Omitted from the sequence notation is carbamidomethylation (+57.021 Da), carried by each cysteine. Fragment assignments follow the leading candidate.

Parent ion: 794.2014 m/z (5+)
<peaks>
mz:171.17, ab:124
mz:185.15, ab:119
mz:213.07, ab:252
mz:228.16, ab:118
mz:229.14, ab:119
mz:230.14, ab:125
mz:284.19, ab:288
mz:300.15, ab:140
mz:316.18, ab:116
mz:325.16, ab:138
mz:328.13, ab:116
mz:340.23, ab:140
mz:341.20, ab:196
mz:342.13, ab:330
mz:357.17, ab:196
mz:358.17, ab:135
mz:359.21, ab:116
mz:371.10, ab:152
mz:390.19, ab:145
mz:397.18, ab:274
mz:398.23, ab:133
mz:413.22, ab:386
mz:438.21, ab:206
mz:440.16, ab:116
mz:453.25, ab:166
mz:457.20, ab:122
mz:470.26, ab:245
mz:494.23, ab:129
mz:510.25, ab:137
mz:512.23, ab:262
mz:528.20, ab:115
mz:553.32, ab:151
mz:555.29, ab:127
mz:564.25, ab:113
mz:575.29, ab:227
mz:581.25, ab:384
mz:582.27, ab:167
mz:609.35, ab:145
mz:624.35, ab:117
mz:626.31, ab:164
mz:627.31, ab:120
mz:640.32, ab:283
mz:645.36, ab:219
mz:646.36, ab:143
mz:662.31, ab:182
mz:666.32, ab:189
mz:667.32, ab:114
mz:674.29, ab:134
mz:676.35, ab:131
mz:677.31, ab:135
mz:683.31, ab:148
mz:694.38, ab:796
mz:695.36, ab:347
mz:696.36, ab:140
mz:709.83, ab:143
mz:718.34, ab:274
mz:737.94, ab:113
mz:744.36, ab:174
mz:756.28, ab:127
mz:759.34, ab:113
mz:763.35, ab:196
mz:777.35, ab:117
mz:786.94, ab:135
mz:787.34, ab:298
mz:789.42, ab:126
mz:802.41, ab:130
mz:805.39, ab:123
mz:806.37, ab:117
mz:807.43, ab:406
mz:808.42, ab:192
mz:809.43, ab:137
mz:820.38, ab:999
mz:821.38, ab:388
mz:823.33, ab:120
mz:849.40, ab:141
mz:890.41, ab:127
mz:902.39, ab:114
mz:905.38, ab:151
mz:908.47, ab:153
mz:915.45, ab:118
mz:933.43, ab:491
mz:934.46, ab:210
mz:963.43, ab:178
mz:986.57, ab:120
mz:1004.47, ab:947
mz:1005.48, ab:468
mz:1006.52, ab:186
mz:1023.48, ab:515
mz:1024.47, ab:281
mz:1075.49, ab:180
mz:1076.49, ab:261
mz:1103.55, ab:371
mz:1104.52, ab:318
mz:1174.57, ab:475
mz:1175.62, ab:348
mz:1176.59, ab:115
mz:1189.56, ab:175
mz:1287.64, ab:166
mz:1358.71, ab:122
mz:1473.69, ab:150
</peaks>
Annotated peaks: y4 438.21; b4 453.25; b9^2 512.23; b5-17 564.25; y5 575.29; b5 581.25; b5 isotope 582.27; y6 662.31; a6 666.32; b6-18 676.35; b6-17 677.31; b6 694.38; b6 isotope 695.36; b13^2 718.34; y7 763.35; y16^2 786.94; b7-18 789.42; y8-18 802.41; b7 807.43; b7 isotope 808.42; y8 820.38; y8 isotope 821.38; b8-18 890.41; b16^2 905.38; b8 908.47; y9-18 915.45; y9 933.43; y9 isotope 934.46; y10 1004.47; y10 isotope 1005.48; b9 1023.48; b9 isotope 1024.47; y11 1103.55; y11 isotope 1104.52; y12 1174.57; y12 isotope 1175.62; y13 1287.64; y14 1358.71; y15 1473.69
Match: LSHDQLLTDPDEAVQFVEQTQVDALAVAIGTSHGAYK
Assignment confidence: very strong
Other candidates: n/a
Elemental formula: C174H272N46O60 | Theoretical neutral mass: 3965.9647 Da | Precursor mass error: +1.5 ppm | Share of listed intensity explained: 54% | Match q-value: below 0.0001 | Protein: Fructose-1,6-bisphosphate aldolase (Tery_4099, Q10XB7) | Location: 166-202 | Protein's organism: Trichodesmium erythraeum | Precursor neutral mass: 3965.971 Da | Order not shown by the fragments: L1-D4, P10-A13, V14-F16, V17-Q21, G34-K37

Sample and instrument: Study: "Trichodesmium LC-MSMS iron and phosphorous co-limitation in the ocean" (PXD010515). Species of origin: Trichodesmium erythraeum IMS101. The sample: strain: IMS101. Proteins were subjected to digestion with trypsin. Measured on Orbitrap Fusion. Expect fragment mass errors of up to 0.5 m/z.